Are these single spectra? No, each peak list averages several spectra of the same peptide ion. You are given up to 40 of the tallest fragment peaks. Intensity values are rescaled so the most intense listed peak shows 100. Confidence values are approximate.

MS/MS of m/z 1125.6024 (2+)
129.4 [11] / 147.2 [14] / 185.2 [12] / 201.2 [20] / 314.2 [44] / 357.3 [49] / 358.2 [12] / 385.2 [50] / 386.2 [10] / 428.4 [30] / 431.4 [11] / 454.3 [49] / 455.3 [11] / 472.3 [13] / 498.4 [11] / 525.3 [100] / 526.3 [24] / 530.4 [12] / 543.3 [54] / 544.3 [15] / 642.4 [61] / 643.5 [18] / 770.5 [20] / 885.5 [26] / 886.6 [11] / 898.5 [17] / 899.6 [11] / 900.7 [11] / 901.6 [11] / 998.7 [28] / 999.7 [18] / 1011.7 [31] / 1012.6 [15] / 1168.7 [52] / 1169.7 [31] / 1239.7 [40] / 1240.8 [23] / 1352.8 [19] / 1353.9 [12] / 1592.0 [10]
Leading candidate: [+42.0106]-AAEASAVQQLAGLLDQVDAPLK - confident
Modifications: acetylation on the N-terminus
Chemical formula: C98H164N26O34
Explained intensity: 86%
Order not fixed by the main ion series: A1-A2, A6-Q9, G12-L13, D15-D18, P20-L21
Assigned peaks: y1 147.2 | y3 357.3 | y4 428.4 | y8 885.5 | y9 998.7 | y11 1168.7 | y12 1239.7 | y13 1352.8 | b2 185.2 | b3 314.2 | b4 385.2 | b5 472.3 | b9 898.5 | b10 1011.7 | b5-H2O 454.3 | b6-H2O 525.3 | y5 or b6 543.3 | b7 or y6 642.4 | y7 or b8 770.5 | y15-NH3 or b16-NH3 1592.0 | y3 13C 358.2 | b4 13C 386.2 | b5-H2O 13C 455.3 | y8 13C 886.6 | b9 13C 899.6 | y9 13C 999.7 | b10 13C 1012.6 | y11 13C 1169.7 | y12 13C 1240.8 | y13 13C 1353.9

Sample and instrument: Material from Zea mays was analysed. Fragmented using HCD. Low-resolution MS/MS; allow 0.5 m/z on fragment masses.